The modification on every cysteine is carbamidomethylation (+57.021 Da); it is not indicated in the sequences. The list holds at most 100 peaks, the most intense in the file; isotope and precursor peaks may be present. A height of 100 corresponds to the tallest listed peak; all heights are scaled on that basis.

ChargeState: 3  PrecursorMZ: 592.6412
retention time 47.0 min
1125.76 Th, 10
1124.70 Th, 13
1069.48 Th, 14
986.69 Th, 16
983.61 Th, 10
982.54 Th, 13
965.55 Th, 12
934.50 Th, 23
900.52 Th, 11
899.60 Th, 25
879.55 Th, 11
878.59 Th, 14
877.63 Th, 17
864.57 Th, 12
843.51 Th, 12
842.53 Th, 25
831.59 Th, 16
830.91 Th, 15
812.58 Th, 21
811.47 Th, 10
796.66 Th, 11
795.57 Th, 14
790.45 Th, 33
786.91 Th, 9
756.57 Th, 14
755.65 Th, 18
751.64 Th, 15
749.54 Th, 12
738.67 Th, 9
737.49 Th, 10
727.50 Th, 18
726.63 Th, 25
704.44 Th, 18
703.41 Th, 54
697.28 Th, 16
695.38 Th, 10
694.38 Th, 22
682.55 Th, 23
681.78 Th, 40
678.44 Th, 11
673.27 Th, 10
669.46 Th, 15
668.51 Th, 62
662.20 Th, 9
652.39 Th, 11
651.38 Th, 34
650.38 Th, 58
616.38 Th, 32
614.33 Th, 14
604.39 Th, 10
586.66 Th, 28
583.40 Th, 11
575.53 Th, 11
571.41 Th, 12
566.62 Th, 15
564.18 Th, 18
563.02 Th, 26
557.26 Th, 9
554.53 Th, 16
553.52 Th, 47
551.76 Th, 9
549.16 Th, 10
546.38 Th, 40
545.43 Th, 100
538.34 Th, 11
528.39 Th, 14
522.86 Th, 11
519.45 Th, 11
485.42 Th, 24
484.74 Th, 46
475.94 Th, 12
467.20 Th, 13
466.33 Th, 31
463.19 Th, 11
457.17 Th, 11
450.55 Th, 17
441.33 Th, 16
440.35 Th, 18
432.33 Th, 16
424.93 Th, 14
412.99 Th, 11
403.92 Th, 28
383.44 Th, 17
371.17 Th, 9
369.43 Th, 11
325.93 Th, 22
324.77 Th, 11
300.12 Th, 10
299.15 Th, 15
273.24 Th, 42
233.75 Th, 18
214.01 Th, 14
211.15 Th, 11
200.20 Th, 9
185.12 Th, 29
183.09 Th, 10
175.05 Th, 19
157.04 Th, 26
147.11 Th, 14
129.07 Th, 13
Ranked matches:
* RILGLDSSGSSSAPLCR - 99%
Modifications: only the fixed ones
Matched intensity: 36%
Protein: Mitochondria-associated granulocyte macrophage CSF signaling molecule, putative (TGME49_249910, A0A125YFU2)
Precursor neutral mass: 1774.902 Da
Peak assignments: 273.24 (y4++); 383.44 (b3); 440.35 (b4); 450.55 (b9++); 545.43 (y4); 546.38 (y4 isotope); 553.52 (b5); 554.53 (b5 isotope); 616.38 (y5); 650.38 (b6-H2O); 668.51 (b6); 669.46 (b6 isotope); 703.41 (y6); 704.44 (y6 isotope); 737.49 (b7-H2O); 790.45 (y7); 842.53 (b8); 843.51 (b8 isotope); 899.60 (b9); 900.52 (b9 isotope); 934.50 (y9)

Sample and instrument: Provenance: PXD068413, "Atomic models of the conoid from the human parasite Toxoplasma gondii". Sample: Toxoplasma gondii. The proteins were cleaved with trypsin. Note that the instrument was Orbitrap Eclipse. Fragment masses are of low resolution, good to about 0.5 m/z.